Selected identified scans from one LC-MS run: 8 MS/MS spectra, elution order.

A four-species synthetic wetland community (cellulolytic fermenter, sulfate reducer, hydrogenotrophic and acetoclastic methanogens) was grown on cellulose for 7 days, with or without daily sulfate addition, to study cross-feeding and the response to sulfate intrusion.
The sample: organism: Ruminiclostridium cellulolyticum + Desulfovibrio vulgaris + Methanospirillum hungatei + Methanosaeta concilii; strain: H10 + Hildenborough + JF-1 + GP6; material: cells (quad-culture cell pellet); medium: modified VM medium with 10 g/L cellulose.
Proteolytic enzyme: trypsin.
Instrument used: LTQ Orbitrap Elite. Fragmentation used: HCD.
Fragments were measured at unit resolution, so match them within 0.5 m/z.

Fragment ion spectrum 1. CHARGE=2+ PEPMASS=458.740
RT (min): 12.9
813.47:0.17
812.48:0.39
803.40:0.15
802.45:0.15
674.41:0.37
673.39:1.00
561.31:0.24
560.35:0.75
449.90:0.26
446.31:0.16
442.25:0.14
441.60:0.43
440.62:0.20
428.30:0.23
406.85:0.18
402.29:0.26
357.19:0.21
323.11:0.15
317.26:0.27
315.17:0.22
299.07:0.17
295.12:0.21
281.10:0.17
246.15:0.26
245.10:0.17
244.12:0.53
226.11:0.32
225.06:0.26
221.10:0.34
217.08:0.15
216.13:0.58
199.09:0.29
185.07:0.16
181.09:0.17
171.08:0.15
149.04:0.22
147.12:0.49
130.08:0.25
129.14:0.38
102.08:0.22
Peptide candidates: {"NELNEAVK": 0.99}
Peak assignments: y6+ 673.39, y5+ 560.35, a2+ 216.13, b2+ 244.12, y1+ 147.12, y1-H2O+ 129.14, y6+ 13C 674.41, b2-H2O+ 226.11, y3+ 317.26, y2+ 246.15, precursor-H2O++ 449.90, y5+ 13C 561.31, y4-H2O+ 428.30, b3+ 357.19, y4+ 446.31, y7+ 802.45

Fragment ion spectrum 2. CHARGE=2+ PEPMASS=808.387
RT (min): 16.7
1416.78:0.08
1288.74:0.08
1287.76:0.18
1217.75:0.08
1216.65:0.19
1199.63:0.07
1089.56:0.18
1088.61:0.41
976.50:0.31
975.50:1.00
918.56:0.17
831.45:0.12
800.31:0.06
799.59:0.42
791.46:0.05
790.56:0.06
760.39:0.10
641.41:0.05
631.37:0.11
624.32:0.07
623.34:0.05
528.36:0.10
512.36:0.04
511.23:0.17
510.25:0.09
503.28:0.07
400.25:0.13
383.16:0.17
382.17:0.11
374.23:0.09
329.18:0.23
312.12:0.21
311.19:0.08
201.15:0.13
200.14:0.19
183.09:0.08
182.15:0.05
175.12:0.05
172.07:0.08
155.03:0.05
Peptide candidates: {"QAEAQIGSAEQEAQR": 0.99}
Peak assignments: y9+ 975.50, precursor-H2O++ 799.59, y10+ 1088.61, y9+ 13C 976.50, b3+ 329.18, b3-NH3+ 312.12, y11+ 1216.65, b2+ 200.14, y10+ 13C 1089.56, y12+ 1287.76, y8+ 918.56, b5-NH3+ 511.23, b4-NH3+ 383.16, b4+ 400.25, y7+ 831.45, y5+ 631.37, b4-H2O+ 382.17, b5+ 528.36, y6+ 760.39, b5-H2O+ 510.25, y3+ 374.23, b3-H2O+ 311.19, y12+ 13C 1288.74, b2-NH3+ 183.09, y13+ 1416.78, y11+ 13C 1217.75, a2+ 172.07, y11-NH3+ 1199.63, b6-NH3+ 624.32, y4+ 503.28, y1+ 175.12, b6-H2O+ 623.34, b2-H2O+ 182.15, b6+ 641.41, b5-NH3+ 13C 512.36

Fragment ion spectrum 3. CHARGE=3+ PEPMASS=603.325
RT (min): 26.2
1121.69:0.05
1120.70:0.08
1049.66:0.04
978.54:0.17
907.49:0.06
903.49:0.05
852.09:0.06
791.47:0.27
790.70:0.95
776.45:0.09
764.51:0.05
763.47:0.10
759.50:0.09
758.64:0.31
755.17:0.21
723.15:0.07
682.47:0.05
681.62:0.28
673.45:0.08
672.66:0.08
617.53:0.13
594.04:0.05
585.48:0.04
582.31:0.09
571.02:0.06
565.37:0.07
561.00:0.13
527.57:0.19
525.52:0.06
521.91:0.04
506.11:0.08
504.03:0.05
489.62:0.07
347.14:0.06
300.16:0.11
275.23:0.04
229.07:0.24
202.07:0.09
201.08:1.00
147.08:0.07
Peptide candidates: {"DIAM(+15.99)QIAASKPEYVKK": 0.99}
Peak assignments: a2+ 201.08, y14++ 790.70, b14-H2O++ 758.64, y12++ 681.62, b2+ 229.07, y13++ 755.17, y14+++ 527.57, y8+ 978.54, y11++ 617.53, y10++ 561.00, b3+ 300.16, y6+ 763.47, y10+ 1120.70, y1+ 147.08, y9++ 525.52, y10+ 13C 1121.69, y6+ 13C 764.51, y2+ 275.23, y9+ 1049.66

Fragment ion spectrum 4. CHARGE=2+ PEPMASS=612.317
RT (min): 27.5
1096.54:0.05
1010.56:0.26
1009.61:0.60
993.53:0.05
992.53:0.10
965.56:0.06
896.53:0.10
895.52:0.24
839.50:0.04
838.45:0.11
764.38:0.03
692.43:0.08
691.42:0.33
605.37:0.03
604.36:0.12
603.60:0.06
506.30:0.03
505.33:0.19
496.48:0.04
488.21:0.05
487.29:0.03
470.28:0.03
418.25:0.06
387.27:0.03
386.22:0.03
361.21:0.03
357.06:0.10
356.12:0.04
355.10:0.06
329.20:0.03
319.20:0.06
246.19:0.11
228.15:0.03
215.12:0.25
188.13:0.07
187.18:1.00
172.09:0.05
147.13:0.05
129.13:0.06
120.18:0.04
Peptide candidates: {"TLNGFSVSGDVK": 0.99}
Peak assignments: a2+ 187.18, y10+ 1009.61, y7+ 691.42, y10+ 13C 1010.56, b2+ 215.12, y9+ 895.52, y5+ or a5+ 505.33, y6+ 604.36, y2+ 246.19, y8+ 838.45, y9+ 13C 896.53, y10-NH3+ 992.53, y7+ 13C 692.43, y1-H2O+ 129.13, y4+ 418.25, y10-NH3+ 13C 993.53, y5-NH3+ 488.21, y1+ 147.13, y8+ 13C 839.50, imm. F 120.18, b4+ 386.22, b3+ 329.20, y5-H2O+ 487.29, y2-H2O+ 228.15, y3+ 361.21, y6+ 13C 605.37

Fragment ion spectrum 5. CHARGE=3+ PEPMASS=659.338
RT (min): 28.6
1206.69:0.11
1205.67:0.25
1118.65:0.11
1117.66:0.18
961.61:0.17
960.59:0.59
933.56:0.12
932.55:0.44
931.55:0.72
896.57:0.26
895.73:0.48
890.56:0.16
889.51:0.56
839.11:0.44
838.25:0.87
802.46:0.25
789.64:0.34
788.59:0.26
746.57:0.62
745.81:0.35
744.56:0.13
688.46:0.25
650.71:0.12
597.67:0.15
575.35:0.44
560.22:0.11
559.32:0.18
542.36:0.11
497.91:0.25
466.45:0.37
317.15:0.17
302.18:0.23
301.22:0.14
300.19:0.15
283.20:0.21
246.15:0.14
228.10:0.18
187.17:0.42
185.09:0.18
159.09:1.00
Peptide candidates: {"SVDPSPYLSVPSTADKQGK": 0.90}
Peak assignments: a2+ 159.09, y16++ 838.25, y9+ 931.55, y17++ 895.73, y5+ 575.35, y9+ 13C 932.55, b2+ 187.17, y9++ 466.45, y14++ 745.81, y15++ 789.64, y13-H2O++ 688.46, y14+++ 497.91, b3+ 302.18, y11++ or y16+++ 559.32, y11+ 1117.66, y17+++ 597.67, y11+ 13C 1118.65

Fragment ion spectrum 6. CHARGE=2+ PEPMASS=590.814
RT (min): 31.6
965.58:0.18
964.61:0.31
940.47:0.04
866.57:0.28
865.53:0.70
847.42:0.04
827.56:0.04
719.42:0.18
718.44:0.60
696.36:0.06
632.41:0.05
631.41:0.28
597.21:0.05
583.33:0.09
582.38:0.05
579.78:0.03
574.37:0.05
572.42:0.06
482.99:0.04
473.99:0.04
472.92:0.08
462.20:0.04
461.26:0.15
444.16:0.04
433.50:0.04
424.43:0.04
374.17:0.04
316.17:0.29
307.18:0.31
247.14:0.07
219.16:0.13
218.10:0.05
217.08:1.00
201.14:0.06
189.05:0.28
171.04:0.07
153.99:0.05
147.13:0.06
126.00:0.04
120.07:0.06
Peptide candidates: {"SEVFSGISNIK": 0.99}
Peak assignments: b2+ 217.08, y8+ 865.53, y7+ 718.44, y9+ 964.61, y6-H2O++ 307.18, b3+ 316.17, y6+ 631.41, a2+ 189.05, y8+ 13C 866.57, y7+ 13C 719.42, y9+ 13C 965.58, y4+ 461.26, y1+ 147.13, imm. F 120.07, y6+ 13C 632.41, y5+ 574.37, y3+ 374.17, y8++ 433.50, y8-H2O+ 847.42, y9++ 482.99, y4+ 13C 462.20

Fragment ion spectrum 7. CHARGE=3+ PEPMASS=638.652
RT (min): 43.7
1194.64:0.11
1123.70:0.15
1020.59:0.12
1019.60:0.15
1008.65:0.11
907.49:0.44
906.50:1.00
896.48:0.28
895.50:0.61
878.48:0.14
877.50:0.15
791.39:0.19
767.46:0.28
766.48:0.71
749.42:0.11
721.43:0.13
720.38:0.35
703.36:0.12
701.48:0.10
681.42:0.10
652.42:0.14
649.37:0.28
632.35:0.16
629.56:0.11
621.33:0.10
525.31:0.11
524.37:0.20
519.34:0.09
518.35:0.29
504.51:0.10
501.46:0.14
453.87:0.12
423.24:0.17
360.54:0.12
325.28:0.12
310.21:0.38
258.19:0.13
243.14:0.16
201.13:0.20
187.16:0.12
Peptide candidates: {"KFNQMAADLENQTLYK": 0.99}
Peak assignments: b8+ 906.50, y6+ 766.48, y7+ 895.50, b8+ 13C 907.49, y2+ 310.21, b6+ 720.38, b4+ 518.35, y7+ 13C 896.48, b5+ 649.37, y6+ 13C 767.46, y4+ 524.37, b7+ 791.39, y3+ 423.24, y9+ 1123.70, b9+ 1019.60, y7-H2O+ 877.50, y5+ 652.42, b9-H2O++ 501.46, b2-H2O+ 258.19, b6+ 13C 721.43, b8++ 453.87, b6-NH3+ 703.36, b9+ 13C 1020.59, b5++ 325.28, y6-NH3+ 749.42, y8+ 1008.65, y10+ 1194.64, a5+ 621.33, b4+ 13C 519.34

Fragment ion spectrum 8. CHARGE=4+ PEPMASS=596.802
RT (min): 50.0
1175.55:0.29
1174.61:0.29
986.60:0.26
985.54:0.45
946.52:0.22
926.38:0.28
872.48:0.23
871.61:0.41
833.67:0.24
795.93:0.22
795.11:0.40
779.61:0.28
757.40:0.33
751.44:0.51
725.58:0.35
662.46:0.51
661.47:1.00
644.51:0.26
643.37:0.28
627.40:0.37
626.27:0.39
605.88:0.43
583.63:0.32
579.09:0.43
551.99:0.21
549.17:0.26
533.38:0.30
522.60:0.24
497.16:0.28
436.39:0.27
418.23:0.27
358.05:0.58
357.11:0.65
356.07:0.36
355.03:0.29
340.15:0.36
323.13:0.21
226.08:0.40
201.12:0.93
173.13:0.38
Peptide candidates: {"DIFHIVDGYNPQNPIQDGTIK": 0.90}
Peak assignments: y6+ 661.47, a2+ 201.12, y6+ 13C 662.46, y9+ 985.54, y11++ 605.88, b10-H2O++ 579.09, y8+ 871.61, b5+ 626.27, b6+ 725.58, b13++ or y20+++ 757.40, y5+ 533.38, b10+ 1174.61, y6-H2O+ 643.37, b16++ 926.38, y4+ 418.23, y8++ 436.39, y9+ 13C 986.60, y8+ 13C 872.48